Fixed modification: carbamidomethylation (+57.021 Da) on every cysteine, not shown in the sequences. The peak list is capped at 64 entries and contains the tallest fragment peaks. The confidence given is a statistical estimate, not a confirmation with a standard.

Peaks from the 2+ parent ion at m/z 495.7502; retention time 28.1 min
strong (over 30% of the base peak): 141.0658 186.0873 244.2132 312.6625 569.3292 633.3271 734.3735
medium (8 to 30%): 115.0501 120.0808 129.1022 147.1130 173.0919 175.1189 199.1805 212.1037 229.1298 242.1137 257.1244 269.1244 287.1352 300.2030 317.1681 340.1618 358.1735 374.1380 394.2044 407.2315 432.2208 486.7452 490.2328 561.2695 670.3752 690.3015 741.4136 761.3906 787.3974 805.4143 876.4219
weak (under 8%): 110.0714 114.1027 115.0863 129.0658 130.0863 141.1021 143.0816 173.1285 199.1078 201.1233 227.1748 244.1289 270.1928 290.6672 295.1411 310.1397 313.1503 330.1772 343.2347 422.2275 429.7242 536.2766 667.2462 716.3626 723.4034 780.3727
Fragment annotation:
147.1130: y1
407.2315: y3
536.2766: y4
633.3271: y5
317.1681: y5++
734.3735: y6
805.4143: y7
115.0501: b2
186.0873: b3
257.1244: b4
358.1735: b5
129.1022: y1-H2O
130.0863: y1-NH3
343.2347: y3-CH4SO
569.3292: y5-CH4SO
670.3752: y6-CH4SO
716.3626: y6-H2O
741.4136: y7-CH4SO
787.3974: y7-H2O
394.2044: y7-H2O++
429.7242: y8-H2O++
340.1618: b5-H2O
229.1298: a4
330.1772: a5
486.7452: precursor-H2O++
115.0863: int. AA-CO
129.0658: int. GA
143.0816: int. AA
173.0919: int. AT
199.1078: int. TP
244.1289: int. AAT
374.1380: int. PEM(ox)
Likeliest peptide: GGAATPEM(ox)LK
Confidence in the match: 99%
Alternatives: -
Mods: oxidation on M8; Explained intensity: 60%; Bond coverage: 7 of 9

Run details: Sampled organism(s): Entamoeba histolytica HM-1:IMSS. Sample details: strain: HM-1:IMSS; material: trophozoites; genotype: empty vector (pEhEx-HA mock); treatment: DSP crosslinking; medium: BIS medium; extract: anti-HA co-immunoprecipitation eluate. The proteins were cleaved with trypsin. Instrument = Orbitrap Fusion Lumos.